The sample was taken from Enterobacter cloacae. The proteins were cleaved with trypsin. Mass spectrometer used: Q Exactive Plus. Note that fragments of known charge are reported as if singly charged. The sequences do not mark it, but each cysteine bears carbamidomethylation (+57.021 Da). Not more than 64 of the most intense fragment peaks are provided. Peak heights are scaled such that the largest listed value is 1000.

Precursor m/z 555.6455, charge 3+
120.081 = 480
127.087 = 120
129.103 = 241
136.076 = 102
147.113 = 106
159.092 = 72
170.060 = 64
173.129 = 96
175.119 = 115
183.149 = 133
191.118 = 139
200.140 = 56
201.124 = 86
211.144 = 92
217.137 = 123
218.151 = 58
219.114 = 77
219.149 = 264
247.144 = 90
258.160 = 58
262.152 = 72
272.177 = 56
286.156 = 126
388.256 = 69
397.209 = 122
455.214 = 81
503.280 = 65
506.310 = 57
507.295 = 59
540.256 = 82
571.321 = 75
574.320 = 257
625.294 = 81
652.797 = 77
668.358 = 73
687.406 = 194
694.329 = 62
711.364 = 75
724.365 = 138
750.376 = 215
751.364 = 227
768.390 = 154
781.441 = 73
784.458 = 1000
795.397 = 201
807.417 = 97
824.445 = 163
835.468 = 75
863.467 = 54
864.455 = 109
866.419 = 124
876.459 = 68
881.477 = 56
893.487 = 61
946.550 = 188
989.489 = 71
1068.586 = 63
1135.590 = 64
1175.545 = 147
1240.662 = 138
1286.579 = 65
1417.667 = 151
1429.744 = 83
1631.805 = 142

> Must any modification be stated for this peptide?
Modifications to report: none.

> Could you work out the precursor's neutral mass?
Multiplying (m/z − 1.00728) by 3 gives a neutral mass of 1663.915 Da.

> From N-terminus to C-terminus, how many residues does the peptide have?
Length: 15 residues.

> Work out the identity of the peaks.
784.458 = y7, 574.320 = y5, 129.103 = y1-H2O, 751.364 = b7-NH3, 750.376 = b7-H2O, 687.406 = y6, 768.390 = b7, 397.209 = internal PLAD, 864.455 = b8-NH3, 147.113 = y1, 455.214 = internal PLED, 388.256 = y3, 503.280 = y4, 507.295 = b5-NH3, 506.310 = b5-H2O, 881.477 = b8, 863.467 = b8-H2O

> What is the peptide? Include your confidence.
QGKPLEDLPLADLQK [almost certain, 99%]

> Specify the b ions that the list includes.
b7 and b8.

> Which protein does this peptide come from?
Argininosuccinate lyase (argH, A0A7H8UBJ1), residues 398 to 412.